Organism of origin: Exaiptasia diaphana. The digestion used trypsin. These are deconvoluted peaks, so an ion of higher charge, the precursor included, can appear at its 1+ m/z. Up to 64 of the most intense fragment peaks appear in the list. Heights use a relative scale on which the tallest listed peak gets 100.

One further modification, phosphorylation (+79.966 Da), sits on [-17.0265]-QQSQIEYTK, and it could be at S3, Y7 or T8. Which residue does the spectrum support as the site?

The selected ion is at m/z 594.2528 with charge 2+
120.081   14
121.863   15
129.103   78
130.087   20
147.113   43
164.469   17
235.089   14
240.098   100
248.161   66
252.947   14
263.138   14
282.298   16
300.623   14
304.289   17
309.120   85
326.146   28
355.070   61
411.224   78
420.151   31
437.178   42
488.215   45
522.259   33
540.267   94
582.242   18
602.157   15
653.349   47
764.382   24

The modified site is S3, giving [-17.0265]-QQS[+79.9663]QIEYTK. Checked against y3 at 411.224, y4 at 540.267 and y5 at 653.349: S3 fits, no fit for Y7. Judged by y2 at 248.161, y3 at 411.224 and y4 at 540.267, the fit is to S3 and not to T8.

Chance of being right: 0.99
Explained peaks:
- y1-H2O, 129.103
- y1-NH3, 130.087
- y1, 147.113
- b2, 240.098
- y2, 248.161
- b3-H3PO4, 309.120
- y3, 411.224
- b4-H3PO4, 437.178
- y4-H2O, 522.259
- y4, 540.267
- y5, 653.349
- y6-NH3, 764.382